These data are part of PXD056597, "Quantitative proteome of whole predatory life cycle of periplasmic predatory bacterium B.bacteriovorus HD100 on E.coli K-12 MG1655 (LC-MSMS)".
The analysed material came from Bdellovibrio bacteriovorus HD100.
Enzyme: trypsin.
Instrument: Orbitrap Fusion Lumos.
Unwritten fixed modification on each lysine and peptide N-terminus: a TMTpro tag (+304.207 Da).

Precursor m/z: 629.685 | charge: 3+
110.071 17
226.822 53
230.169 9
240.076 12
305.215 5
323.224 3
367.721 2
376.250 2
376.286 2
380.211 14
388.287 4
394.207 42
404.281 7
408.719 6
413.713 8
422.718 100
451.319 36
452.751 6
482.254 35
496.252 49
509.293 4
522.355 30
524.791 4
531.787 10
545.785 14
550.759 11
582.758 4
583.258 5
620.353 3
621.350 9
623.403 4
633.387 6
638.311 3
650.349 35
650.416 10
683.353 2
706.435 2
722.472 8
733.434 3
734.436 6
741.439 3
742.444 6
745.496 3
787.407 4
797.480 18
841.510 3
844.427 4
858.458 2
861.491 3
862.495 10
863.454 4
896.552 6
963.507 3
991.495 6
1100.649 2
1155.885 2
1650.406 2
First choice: VMDHGFVFQAK
Probability: 0.99
Formula: C75[13C]14H137N17[15N]4O21S; Theoretical neutral mass: 1886.0370 Da; Backbone bonds with an ion: 9 of 10; Organism: Bdellovibrio bacteriovorus; Precursor neutral mass: 1886.033 Da
Assigned peaks: 110.071 -> imm. H, 305.215 -> intact tag, 376.286 -> a1+, 394.207 -> b4++, 404.281 -> b1+, 413.713 -> b5-H2O++, 422.718 -> b5++, 451.319 -> y1+, 496.252 -> b6++, 522.355 -> y2+, 545.785 -> b7++, 633.387 -> y3-NH3+, 650.349 -> b3+, 650.416 -> y3+, 683.353 -> b9++, 787.407 -> b4+, 797.480 -> y4+, 844.427 -> b5+, 896.552 -> y5+, 963.507 -> a6+, 991.495 -> b6+, 1100.649 -> y7+
Likely co-fragmented peptide: TTNIQWVYQK [z=3] - 621.350 -> b3+, 734.436 -> b4+, 742.444 -> y3+, 841.510 -> y4+, 862.495 -> b5+